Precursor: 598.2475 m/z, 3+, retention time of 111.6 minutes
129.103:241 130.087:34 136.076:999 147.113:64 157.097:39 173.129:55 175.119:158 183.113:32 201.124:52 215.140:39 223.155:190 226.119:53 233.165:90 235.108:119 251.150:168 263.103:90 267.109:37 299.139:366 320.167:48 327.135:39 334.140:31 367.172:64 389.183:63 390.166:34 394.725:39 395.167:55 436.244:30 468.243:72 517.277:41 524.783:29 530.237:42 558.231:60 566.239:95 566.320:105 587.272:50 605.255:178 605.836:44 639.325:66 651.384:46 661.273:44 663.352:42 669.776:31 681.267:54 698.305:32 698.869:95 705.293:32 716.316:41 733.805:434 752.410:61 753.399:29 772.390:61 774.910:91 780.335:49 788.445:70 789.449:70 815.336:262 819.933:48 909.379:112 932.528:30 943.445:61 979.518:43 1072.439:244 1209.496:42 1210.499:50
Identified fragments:
| m/z | ion |
|---|---|
| 136.076 | immonium Y |
| 175.119 | y1 |
| 267.109 | EH internal |
| 299.139 | a2 |
| 327.135 | b2 |
| 395.167 | GAEH internal |
| 566.239 | y3 |
| 605.255 | y8^2 |
| 669.776 | y9^2 |
| 681.267 | y4 |
| 705.293 | y10^2 |
| 733.805 | y11^2 |
| 780.335 | y5 |
| 815.336 | y12^2 |
| 909.379 | y6 |
| 1072.439 | y7 |
| 1209.496 | y8 |
| 1210.499 | y8 iso1 |
Leading candidate: YYGAEHYEVDC[Nethylmaleimide]YR
Reliability: very high, 99%
Runners-up: nothing close
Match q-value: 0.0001 | Protein match: ATP-binding cassette sub-family B member 6 (Hmt-1, Q9VF20) | Position in protein: 450-462 | Taxon: Drosophila melanogaster | Measured neutral mass: 1791.721 Da | Stretches of unproven order: C11-Y12

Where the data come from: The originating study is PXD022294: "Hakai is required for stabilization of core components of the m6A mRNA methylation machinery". The sample under study is from Drosophila melanogaster. The sample: strain: S2R+; material: cells; genotype: control knockdown (lacZ dsRNA). The proteins had been digested by trypsin. Acquired on Q Exactive Plus with HCD.